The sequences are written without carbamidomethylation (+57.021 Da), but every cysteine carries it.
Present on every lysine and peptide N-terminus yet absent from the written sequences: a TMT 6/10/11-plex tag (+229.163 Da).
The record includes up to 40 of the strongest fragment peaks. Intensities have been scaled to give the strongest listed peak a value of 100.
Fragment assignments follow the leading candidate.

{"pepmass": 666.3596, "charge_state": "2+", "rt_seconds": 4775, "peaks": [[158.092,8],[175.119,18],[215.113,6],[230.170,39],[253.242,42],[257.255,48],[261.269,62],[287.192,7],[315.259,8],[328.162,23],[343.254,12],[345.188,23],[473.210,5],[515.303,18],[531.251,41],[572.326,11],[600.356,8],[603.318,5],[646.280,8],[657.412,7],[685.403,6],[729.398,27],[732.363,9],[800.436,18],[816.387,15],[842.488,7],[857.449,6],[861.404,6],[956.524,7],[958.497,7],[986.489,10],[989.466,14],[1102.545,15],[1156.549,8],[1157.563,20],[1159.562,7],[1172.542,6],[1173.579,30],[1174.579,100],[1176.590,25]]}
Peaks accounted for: 175.119 -> y1; 603.318 -> y6; 732.363 -> y7; 861.404 -> y8; 989.466 -> y9; 343.254 -> b1; 600.356 -> b3; 729.398 -> b4; 842.488 -> b5; 956.524 -> b6; 158.092 -> y1-NH3; 215.113 -> y2-NH3; 473.210 -> y5-NH3; 315.259 -> a1; 230.170 -> tag ion
Candidate sequences:
1. LQEELNSGGR | confident
Modified residues: only the fixed ones | Molecular formula: C52[13C]4H95N16[15N]O20 | Calculated monoisotopic mass: 1330.7044 Da | Matched intensity: 24% | Backbone bonds with an ion: 7 of 9 | From protein: Upstream activation factor subunit UAF30 (MGAL_10B078245, A0A8B6DH22) | Location: 129-138 | Precursor neutral mass: 1330.705 Da

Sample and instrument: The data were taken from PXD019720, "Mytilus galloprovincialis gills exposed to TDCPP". Derived from Mytilus galloprovincialis. Recorded for this sample: run type: fraction series; material: gills; mixed conditions: control, solvent control (acetone) and TDCPP 10 µg/L at 7 and 28 days; extract: high pH reversed-phase peptide fraction; fraction: fraction 1. Cleavage enzyme: trypsin. Instrument | LTQ Orbitrap Elite.